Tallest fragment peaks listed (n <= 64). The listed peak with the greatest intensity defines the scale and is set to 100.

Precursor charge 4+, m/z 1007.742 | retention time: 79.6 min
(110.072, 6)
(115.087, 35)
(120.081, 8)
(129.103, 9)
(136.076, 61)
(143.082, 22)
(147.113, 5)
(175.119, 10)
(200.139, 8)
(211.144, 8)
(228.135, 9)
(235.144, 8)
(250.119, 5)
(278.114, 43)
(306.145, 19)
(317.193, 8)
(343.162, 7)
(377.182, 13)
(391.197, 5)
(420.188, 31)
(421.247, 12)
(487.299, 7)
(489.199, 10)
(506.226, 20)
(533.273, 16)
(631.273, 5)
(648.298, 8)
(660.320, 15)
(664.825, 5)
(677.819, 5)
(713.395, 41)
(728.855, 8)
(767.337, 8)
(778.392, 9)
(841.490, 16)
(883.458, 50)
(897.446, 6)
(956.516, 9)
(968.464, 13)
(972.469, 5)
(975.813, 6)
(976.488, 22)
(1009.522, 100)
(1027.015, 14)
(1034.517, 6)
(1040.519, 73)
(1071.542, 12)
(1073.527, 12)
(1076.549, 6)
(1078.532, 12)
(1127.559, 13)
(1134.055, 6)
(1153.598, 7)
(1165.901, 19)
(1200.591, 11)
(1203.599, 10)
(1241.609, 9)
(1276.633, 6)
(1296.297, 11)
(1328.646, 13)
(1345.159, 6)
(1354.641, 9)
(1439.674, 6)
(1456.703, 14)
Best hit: (+43.01)-VYNLDFNPPHVHGIDDVTGEPLVQQEDDKPEAVAAR
Confidence in the match: 99%
Close rivals: none
Modified residues: carbamylation on the N-terminus | Chemical formula: C176H267N49O60 | Calculated mass: 4026.9348 Da | Explained intensity: 76% | Cleavages seen: 26 of 35 | Source protein: Adenylate kinase 4, mitochondrial (AK4, P27144) | Protein positions: 135-170 | Neutral mass: 4026.939 Da | Residues whose order the peaks leave open: H10-V11, G13-D15, G19-E20, P21-L22, P30-E31, A32-V33
Assigned peaks: y29³⁺ = 1040.519, Imm-Y = 136.076, y16²⁺ = 883.458, YN internal = 278.114, y7 = 713.395, a1 = 115.087, b3 = 420.188, b1 = 143.082, y18²⁺ = 976.488, YNLD internal = 506.226, b2 = 306.145, y32³⁺ = 1165.901, b4 = 533.273, y8 = 841.490, y19²⁺ = 1027.015, y13 = 1456.703, y12 = 1328.646, y31³⁺ = 1127.559, y30³⁺ = 1078.532, y10 = 1071.542, y8²⁺ = 421.247, y11 = 1200.591, y33³⁺ = 1203.599, y1 = 175.119, y14²⁺ = 778.392, NL internal = 228.135, y34³⁺ = 1241.609, y9 = 956.516, y3 = 317.193, PL internal = 211.144, b5 = 648.298, Imm-F = 120.081, NL-CO internal = 200.139, y13²⁺ = 728.855, NLD internal = 343.162, y5 = 487.299, Imm-H = 110.072, y24²⁺ = 1276.633, y25²⁺ = 1345.159, y13-NH3 = 1439.674, y21²⁺ = 1134.055, y20²⁺ = 1076.549, y27³⁺ = 975.813, b5-NH3 = 631.273, YNL internal = 391.197, y12²⁺ = 664.825, YN-CO internal = 250.119

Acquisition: The sample comes from Homo sapiens. Digestion enzyme: trypsin. Fragmentation = HCD.